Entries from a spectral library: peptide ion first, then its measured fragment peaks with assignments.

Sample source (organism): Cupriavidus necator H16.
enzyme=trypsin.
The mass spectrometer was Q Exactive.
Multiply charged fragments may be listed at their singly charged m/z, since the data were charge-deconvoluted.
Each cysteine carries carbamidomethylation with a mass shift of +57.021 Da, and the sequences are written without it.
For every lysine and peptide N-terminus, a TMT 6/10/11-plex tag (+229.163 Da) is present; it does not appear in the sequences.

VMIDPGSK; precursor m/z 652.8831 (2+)
101.072 1
102.056 1
110.072 2
112.088 3
115.088 1
120.082 2
136.077 2
143.119 2
145.098 2
156.124 2
158.093 1
167.056 1
173.151 8
175.120 9
175.157 2
186.154 6
188.161 3
217.139 1
229.168 2
230.172 71 tag ion
244.131 2
301.210 2
301.246 20 a1
329.241 28 b1
355.071 2
376.278 13 y1
388.260 1
414.292 1
416.255 3
432.287 3 a2
440.264 4
447.314 2
460.282 20 b2
461.254 1
462.266 8
463.310 5 y2
520.331 4 y3
545.371 4 a3
563.305 1
573.366 9 b3
599.373 3 y4-18
616.379 1
617.384 100 y4
630.382 2
658.378 1
664.354 2
676.390 2
688.392 59 b4
693.420 6
707.393 1
732.411 8 y5
735.391 5
845.495 3 y6
947.505 2
976.536 7 y7
1075.605 3
1092.546 2
1132.629 6
1147.636 4
1149.645 19
1286.746 7
1304.766 87 precursor
1754.924 1
1799.912 3
Match confidence: high

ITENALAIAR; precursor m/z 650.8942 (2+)
101.072 4
110.072 7
112.088 4 immonium R-17
115.088 3
116.071 4
120.082 6
133.044 3
136.076 10
143.119 5
157.134 3
158.093 8 y1-17
167.094 49
173.151 8
175.120 32 y1
176.161 3
185.129 3
186.154 6
188.161 5
215.140 3
229.131 5 y2-17
230.171 88 tag ion
272.173 4
315.261 14 a1
343.256 15 b1
344.215 7
349.247 5
376.277 23
377.240 6
414.293 5
457.299 4
464.272 4
475.347 3
477.325 4
570.383 3
573.346 4 b3
578.373 4
580.367 5
582.270 3
601.387 3
679.420 3
687.387 8 b4
720.390 3
728.443 6 y7
731.465 3
738.362 4
758.427 19 b5
842.486 5
857.483 5 y8
871.509 8 b6
923.516 5
942.552 12 b7
942.645 4
958.534 14 y9
1071.610 5
1127.625 4
1130.722 4
1143.646 27
1145.652 28
1258.780 6
1300.772 100
1341.823 3
1359.829 7
1398.835 4
1416.851 14
Match confidence: high

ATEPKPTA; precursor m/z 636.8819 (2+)
155.127 2
173.150 5
175.120 2
186.154 4
199.109 2
200.104 1
229.168 1
230.171 33 tag ion
232.142 2
271.141 1
273.214 6 a1
288.156 3 y3
301.209 8 b1
358.230 1
374.261 1 a2
376.277 2
386.261 8
393.235 1
402.257 5 b2
427.324 1
455.319 5
487.273 1
503.304 5 a3
531.299 16 b3
588.349 3
645.371 3
645.417 1 y4
685.409 2 internal-TEPK
742.467 16 y5
756.447 1
803.495 3
813.472 1
830.493 3
831.491 11
853.497 1 y6-18
871.510 2 y6
957.616 6 a5
972.557 4 y7
985.611 19 b5
1014.567 1
1025.566 1
1043.594 3
1047.601 1
1074.614 1
1100.626 3
1115.608 3
1118.639 31
1155.715 3 a7
1183.712 4 b7
1201.722 8
1228.734 4
1254.749 4
1270.720 12
1272.758 100 precursor
Match confidence: high